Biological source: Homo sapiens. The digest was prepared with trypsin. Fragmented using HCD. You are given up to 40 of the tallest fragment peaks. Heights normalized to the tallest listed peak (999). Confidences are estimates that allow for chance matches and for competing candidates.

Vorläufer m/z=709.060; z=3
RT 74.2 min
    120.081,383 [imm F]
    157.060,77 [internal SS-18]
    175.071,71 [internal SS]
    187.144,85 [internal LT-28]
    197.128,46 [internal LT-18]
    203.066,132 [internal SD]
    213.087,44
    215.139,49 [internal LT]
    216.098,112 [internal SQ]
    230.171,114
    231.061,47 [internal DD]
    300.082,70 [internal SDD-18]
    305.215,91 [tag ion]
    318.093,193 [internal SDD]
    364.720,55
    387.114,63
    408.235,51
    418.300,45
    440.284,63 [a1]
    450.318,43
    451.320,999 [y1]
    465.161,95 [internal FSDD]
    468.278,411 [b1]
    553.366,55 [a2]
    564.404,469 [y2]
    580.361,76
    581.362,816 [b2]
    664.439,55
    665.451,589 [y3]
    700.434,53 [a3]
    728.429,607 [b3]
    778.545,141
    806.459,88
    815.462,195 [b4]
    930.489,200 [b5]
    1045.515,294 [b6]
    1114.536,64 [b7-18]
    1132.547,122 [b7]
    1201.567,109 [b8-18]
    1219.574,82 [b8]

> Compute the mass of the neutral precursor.
It comes to 2124.158 Da, via (m/z − 1.00728) × 3.

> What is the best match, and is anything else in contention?
1) [TMTpro]-YIFSDDSSQLTIK[TMTpro] - 0.99

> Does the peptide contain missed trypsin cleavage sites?
None were missed.

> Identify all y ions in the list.
y1, y2 and y3.